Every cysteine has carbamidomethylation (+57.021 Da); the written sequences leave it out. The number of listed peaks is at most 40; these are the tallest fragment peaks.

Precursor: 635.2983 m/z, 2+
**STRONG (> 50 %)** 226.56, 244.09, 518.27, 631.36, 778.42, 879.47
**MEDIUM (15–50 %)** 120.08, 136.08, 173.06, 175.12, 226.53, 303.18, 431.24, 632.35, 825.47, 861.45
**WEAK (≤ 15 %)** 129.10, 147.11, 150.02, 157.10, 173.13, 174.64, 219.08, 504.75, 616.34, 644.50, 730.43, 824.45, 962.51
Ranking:
1. DGAM[Oxidation]TFISQGAR, probability 0.99
Mods: oxidation on M4
Chemical formula: C52H84N16O19S
Calculated mass: 1268.5819 Da
Intensity explained: 64%
Cleavages seen: 9 of 11
Residues the ladder does not order: D1-G2, G10-A11
Fragment annotation: y8 879.47, y5 518.27, y7 778.42, y6 631.36, b3 244.09, b2 173.06, y1 175.12, y8-H2O 861.45, y3 303.18, immonium F 120.08, y4 431.24, y9-CH4SO 962.51, y9-H2O++ 504.75, int AM[Oxidation] 219.08

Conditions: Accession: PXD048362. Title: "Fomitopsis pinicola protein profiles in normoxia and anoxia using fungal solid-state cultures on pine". Taxon: Fomitopsis pinicola. Digestion enzyme: trypsin. The mass spectrometer used for acquisition was Orbitrap Exploris 480.